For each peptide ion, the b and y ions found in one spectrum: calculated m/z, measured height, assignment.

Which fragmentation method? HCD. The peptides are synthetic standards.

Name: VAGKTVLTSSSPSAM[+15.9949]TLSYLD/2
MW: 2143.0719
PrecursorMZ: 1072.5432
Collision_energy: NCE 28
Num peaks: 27
171.113 10 b2
247.129 77 y2
356.229 22 b4
410.192 17 y3
457.277 40 b5
497.224 15 y4
556.345 80 b6
610.308 8 y5
643.851 9 b14++
669.429 100 b7
711.356 9 y6
717.369 17 b15++
767.893 27 b16++
770.477 71 b8
824.435 8 b17++
857.509 30 b9
944.541 37 b10
1016.461 8 y9
1031.573 79 b11
1113.513 55 y10
1215.658 22 b13
1286.695 32 b14
1374.609 10 y13
1433.730 12 b15
1534.778 11 b16
1647.862 11 b17
1734.894 10 b18

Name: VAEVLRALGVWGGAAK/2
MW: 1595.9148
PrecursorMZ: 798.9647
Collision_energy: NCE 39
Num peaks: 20
147.113 100 y1
171.113 56 b2
218.150 73 y2
289.187 22 y3
300.155 42 b3
346.208 25 y4
399.224 15 b4
403.230 36 y5
512.308 14 b5
589.309 25 y6
626.364 47 b12++
654.875 11 b13++
668.409 19 b6
739.446 15 b7
852.530 13 b8
909.552 63 b9
1008.620 86 b10
1194.699 9 b11
1308.742 33 b13
1379.779 13 b14

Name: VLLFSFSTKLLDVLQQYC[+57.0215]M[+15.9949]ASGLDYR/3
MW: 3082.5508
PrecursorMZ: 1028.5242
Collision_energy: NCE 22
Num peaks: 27
175.119 23 y1
213.160 55 b2
326.244 26 b3
338.182 72 y2
453.209 79 y3
544.729 19 y9++
566.293 17 y4
623.315 75 y5
682.895 40 b12++
690.290 17 y11++
710.347 92 y6
732.429 47 b13++
754.319 45 y12++
781.384 53 y7
788.971 14 b14++
810.861 53 y13++
917.030 18 b16++
928.419 46 y8
998.561 23 b17++
1088.450 100 y9
1249.755 46 b11
1251.513 69 y10
1364.782 57 b12
1379.572 53 y11
1463.851 56 b13
1507.630 17 y12
1576.935 17 b14

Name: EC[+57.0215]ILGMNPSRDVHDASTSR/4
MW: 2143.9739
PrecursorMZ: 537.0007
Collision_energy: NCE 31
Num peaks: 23
175.119 8 y1
290.081 33 b2
387.180 34 y7++
403.165 7 b3
436.715 50 y8++
443.216 14 y12+++
450.231 16 y4
481.231 19 y13+++
521.268 44 y5
524.911 9 y14+++
543.918 100 y15+++
581.613 90 y16+++
615.795 5 y11++
619.307 17 y17+++
636.295 63 y6
637.287 17 b11++
664.321 97 y12++
721.343 62 y13++
773.354 9 y7
786.863 11 y14++
815.374 90 y15++
871.916 23 y16++
872.422 35 y8

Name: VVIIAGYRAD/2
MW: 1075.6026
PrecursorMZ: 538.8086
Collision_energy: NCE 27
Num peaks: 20
134.045 1 y1
199.144 30 b2
205.082 2 y2
312.228 62 b3
326.656 1 y6++
361.183 3 y3
383.198 4 y7++
425.312 11 b4
436.771 1 b8++
439.740 3 y8++
489.274 1 y9++
496.349 5 b5
524.246 7 y4
553.371 1 b6
581.268 62 y5
652.305 100 y6
765.389 59 y7
872.535 1 b8
878.473 17 y8
977.541 1 y9

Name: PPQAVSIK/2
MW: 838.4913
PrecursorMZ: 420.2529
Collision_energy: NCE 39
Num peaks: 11
147.113 100 y1
195.113 12 b2
323.171 11 b3
347.229 20 y3
371.727 13 y7++
394.208 23 b4
493.277 15 b5
517.334 13 y5
580.309 19 b6
645.393 17 y6
742.446 18 y7